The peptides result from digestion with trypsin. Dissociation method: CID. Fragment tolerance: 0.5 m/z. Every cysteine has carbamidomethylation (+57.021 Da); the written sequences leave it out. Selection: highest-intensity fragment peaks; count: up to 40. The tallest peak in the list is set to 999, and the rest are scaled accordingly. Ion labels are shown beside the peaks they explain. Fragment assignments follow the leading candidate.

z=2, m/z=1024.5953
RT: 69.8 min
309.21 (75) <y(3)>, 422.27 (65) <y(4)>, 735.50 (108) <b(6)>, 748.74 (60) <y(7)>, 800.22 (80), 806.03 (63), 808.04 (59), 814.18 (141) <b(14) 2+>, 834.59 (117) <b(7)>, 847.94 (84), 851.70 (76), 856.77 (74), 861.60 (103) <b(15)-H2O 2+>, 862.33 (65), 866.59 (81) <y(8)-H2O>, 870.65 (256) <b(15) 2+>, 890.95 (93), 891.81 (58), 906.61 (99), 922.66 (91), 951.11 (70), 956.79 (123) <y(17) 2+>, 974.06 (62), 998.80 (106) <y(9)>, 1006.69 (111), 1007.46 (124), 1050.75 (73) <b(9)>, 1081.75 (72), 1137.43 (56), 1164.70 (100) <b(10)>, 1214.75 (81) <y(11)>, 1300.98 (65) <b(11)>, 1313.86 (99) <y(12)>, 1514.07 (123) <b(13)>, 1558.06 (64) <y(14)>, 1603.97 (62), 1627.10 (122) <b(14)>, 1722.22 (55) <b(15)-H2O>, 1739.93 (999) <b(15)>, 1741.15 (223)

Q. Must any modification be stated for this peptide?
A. Reportable modification: yes; a heavy SILAC label on K1, a heavy SILAC label on K11 and a heavy SILAC label on K18.

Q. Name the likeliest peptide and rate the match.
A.
- K[Label:13C(6)15N(2)]LQLEDVSENK[Label:13C(6)15N(2)]NVIIPGK[Label:13C(6)15N(2)], confident

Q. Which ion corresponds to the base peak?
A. m/z 1739.93 represents b(15), namely the first 15 residues (KLQLEDVSENKNVII), charge 1+.

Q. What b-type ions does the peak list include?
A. b6, b7, b9, b10, b11, b13, b14 and b15.

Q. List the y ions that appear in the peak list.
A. y3, y4, y7, y9, y11, y12, y14 and y17.